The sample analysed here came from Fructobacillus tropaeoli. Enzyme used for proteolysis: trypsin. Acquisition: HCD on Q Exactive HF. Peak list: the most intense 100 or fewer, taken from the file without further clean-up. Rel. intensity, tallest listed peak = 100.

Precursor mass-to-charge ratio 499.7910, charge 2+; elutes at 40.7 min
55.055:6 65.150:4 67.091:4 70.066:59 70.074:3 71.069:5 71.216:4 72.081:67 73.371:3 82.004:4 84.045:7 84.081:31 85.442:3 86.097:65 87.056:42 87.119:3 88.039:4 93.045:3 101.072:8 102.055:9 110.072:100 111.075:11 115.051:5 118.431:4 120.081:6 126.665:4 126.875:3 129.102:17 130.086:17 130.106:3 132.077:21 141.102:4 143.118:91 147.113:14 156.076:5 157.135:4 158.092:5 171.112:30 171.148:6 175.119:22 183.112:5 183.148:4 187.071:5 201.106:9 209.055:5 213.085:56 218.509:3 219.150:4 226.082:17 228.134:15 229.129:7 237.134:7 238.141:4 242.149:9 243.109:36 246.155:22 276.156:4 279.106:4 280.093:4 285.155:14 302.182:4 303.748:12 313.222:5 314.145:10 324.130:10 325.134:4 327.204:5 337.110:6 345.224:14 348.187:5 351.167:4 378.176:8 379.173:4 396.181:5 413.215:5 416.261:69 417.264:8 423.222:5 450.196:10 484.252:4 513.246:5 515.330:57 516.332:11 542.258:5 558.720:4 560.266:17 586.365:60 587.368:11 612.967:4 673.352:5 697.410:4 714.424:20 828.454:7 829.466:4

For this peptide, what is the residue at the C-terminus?
Arginine, written R.

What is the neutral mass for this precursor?
From (m/z − 1.00728) × 2 we get 997.567 Da.

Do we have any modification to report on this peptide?
None to report.

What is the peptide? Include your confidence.
#1 GLNQAVAVAR | 99%

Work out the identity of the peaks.
175.119 is y1 | 246.155 is y2 | 345.224 is y3 | 416.261 is y4 | 515.330 is y5 | 586.365 is y6 | 714.424 is y7 | 171.112 is b2 | 285.155 is b3 | 413.215 is b4 | 484.252 is b5 | 158.092 is y1-NH3 | 229.129 is y2-NH3 | 143.118 is a2 | 228.134 is int(LN) | 242.149 is int(AVA) | 243.109 is int(NQ) | 314.145 is int(NQA) | 72.081 is Imm-V | 84.045 is Imm-Q-NH3 | 86.097 is Imm-L/I | 87.056 is Imm-N | 101.072 is Imm-Q | 417.264 is y4 isotope | 516.332 is y5 isotope | 587.368 is y6 isotope